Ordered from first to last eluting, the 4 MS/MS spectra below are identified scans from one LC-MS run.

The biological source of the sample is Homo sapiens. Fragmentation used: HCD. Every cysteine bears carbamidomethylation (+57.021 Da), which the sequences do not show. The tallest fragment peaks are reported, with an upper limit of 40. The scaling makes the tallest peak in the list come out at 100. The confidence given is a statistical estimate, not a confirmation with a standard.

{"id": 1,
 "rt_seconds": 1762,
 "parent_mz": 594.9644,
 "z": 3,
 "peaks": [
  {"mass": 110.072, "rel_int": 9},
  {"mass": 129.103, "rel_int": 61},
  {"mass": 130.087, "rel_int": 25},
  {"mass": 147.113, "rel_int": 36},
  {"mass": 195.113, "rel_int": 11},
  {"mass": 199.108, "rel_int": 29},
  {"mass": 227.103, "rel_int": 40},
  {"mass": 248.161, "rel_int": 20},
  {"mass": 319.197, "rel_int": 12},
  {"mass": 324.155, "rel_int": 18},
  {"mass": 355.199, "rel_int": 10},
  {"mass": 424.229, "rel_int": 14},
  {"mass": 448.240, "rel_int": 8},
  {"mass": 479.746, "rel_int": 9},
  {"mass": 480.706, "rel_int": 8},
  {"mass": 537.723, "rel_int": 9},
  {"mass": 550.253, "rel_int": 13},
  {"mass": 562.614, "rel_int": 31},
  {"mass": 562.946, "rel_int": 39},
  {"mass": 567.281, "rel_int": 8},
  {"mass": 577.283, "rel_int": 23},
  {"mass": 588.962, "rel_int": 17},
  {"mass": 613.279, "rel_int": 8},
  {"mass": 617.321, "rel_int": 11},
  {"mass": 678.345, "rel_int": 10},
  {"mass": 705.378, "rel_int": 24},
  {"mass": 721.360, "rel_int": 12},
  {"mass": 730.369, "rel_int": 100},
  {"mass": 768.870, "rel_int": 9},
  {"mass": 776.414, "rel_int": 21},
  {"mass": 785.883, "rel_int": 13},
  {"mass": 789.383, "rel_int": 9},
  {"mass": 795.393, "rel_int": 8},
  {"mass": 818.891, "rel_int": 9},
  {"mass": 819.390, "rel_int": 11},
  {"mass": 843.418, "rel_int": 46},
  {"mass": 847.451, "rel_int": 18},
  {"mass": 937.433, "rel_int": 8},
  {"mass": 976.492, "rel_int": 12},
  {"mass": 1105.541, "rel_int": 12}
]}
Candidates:
* PPEPEKEEAAKEEATK: 99%
Labelled peaks: 129.10 = y1-H2O; 130.09 = y1-NH3; 147.11 = y1; 195.11 = b2; 199.11 = PE-CO internal; 227.10 = PE internal; 248.16 = y2; 319.20 = y3; 324.16 = b3; 355.20 = PEK internal; 424.23 = y8++; 448.24 = y4; 479.75 = y9-H2O++; 550.25 = b5; 562.61 = y15+++; 562.95 = y15+++ M+1; 577.28 = y5; 588.96 = prec-H2O+++; 613.28 = PEKEE internal; 617.32 = y11++; 678.35 = b6; 705.38 = y6; 721.36 = y13-H2O++; 730.37 = y13++; 776.41 = y7; 785.88 = y14-H2O++; 789.38 = b7-H2O; 818.89 = b15++; 819.39 = b15++ M+1; 843.42 = y15++; 847.45 = y8; 976.49 = y9; 1105.54 = y10

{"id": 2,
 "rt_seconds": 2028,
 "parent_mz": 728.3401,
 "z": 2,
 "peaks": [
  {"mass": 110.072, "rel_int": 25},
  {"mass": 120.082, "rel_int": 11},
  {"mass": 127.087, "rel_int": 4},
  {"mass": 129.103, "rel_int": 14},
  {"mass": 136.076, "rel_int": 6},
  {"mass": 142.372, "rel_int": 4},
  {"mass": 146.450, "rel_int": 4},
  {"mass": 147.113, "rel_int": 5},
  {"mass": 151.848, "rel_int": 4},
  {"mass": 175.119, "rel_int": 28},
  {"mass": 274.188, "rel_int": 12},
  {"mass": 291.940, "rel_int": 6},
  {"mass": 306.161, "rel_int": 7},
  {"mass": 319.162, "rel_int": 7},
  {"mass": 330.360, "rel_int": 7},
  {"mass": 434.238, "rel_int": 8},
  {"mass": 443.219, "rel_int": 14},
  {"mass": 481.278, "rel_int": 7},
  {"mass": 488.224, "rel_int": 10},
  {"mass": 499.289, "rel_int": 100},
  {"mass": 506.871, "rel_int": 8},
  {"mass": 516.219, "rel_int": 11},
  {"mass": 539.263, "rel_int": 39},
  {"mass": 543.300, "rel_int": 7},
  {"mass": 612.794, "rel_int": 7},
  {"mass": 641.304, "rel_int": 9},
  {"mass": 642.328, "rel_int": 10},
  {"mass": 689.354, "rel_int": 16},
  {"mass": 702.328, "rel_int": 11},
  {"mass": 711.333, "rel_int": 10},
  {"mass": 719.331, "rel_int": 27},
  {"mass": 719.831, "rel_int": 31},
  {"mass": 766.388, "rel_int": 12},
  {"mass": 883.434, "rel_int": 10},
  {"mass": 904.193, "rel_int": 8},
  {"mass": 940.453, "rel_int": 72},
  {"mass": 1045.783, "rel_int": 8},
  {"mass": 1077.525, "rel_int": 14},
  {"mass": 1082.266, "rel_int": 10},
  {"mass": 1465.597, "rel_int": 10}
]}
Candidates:
* SSGFHGGHFVHMR: 99%
Labelled peaks: 110.07 = imm. H; 120.08 = imm. F; 175.12 = y1; 306.16 = y2; 443.22 = y3; 488.22 = a5; 516.22 = b5; 539.26 = y9++; 612.79 = y10++; 641.30 = y11++; 689.35 = y5; 719.33 = prec-H2O++; 719.83 = prec-NH3++; 883.43 = y7; 940.45 = y8; 1077.53 = y9

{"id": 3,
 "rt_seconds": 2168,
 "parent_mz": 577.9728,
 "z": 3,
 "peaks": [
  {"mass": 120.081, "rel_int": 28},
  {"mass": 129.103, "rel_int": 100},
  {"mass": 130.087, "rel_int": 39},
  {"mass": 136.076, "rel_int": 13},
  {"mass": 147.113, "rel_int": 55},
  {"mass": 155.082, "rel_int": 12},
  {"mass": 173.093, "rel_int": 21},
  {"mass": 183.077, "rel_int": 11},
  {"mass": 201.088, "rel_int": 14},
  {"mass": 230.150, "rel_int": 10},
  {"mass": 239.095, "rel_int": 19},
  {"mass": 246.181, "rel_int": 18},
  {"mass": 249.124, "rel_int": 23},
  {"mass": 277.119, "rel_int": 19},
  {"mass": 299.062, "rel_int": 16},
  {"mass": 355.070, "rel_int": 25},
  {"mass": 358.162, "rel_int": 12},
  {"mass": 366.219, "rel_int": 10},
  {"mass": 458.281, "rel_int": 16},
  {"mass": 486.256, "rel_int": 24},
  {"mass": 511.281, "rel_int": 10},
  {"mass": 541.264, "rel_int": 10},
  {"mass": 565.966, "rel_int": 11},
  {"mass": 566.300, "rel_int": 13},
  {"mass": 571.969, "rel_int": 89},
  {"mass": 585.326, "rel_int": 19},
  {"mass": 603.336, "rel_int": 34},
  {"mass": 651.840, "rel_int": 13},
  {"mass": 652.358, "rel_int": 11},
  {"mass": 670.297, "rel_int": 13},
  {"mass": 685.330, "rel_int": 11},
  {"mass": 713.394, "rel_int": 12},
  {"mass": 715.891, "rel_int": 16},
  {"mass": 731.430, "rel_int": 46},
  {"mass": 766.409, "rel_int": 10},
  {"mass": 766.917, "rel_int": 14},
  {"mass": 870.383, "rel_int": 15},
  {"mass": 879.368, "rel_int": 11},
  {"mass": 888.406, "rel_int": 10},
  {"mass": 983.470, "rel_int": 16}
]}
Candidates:
* EATKEEEAIKEEVVK: 99%
Labelled peaks: 129.10 = y1-H2O; 130.09 = y1-NH3; 147.11 = y1; 173.09 = a2; 183.08 = b2-H2O; 201.09 = b2; 230.15 = TK internal; 246.18 = y2; 358.16 = EEV internal; 366.22 = y6++; 458.28 = y8++; 486.26 = KEEV internal; 511.28 = y13+++; 541.26 = b5-H2O; 571.97 = prec-H2O+++; 585.33 = y5-H2O; 603.34 = y5; 651.84 = y11++; 670.30 = b6-H2O; 685.33 = b12-H2O++; 715.89 = y12++; 731.43 = y6; 766.41 = y13++; 766.92 = y13++ M+1; 870.38 = b8-H2O; 888.41 = b8; 983.47 = b9-H2O

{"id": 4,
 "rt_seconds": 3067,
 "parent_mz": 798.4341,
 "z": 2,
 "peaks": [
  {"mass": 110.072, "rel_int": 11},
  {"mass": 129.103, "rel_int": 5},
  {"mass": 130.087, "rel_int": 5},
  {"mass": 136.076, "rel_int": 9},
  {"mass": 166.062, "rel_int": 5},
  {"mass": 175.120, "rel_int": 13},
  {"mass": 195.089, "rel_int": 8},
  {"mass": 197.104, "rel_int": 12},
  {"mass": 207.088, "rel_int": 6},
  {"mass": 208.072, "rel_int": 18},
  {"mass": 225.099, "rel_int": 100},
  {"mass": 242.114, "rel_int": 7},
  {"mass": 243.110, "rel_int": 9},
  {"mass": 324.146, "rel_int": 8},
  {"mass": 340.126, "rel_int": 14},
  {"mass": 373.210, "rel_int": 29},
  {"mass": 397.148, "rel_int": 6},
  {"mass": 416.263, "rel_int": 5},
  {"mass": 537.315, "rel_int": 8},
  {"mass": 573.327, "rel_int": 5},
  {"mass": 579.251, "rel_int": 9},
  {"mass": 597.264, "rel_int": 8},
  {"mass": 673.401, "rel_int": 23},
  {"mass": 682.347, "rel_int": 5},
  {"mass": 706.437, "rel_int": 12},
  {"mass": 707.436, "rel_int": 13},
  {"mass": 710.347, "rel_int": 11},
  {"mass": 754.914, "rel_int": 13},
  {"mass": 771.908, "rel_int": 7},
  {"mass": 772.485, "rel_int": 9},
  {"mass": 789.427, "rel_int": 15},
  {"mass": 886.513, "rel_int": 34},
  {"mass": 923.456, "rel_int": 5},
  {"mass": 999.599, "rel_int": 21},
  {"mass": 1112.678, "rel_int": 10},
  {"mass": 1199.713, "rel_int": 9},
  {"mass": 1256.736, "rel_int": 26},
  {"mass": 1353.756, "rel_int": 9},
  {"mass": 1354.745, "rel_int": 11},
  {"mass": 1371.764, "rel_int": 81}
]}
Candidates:
* SHN[+0.9840]GSLINVGSLLQR: 99%
Labelled peaks: 110.07 = imm. H; 175.12 = y1; 197.10 = a2; 207.09 = b2-H2O; 225.10 = b2; 340.13 = b3; 397.15 = b4; 416.26 = y3; 579.25 = b6-H2O; 597.26 = b6; 673.40 = y6; 710.35 = b7; 754.91 = y14++; 789.43 = prec-H2O++; 886.51 = y8; 923.46 = b9; 999.60 = y9; 1112.68 = y10; 1199.71 = y11; 1256.74 = y12; 1353.76 = y13-H2O; 1354.75 = y13-NH3; 1371.76 = y13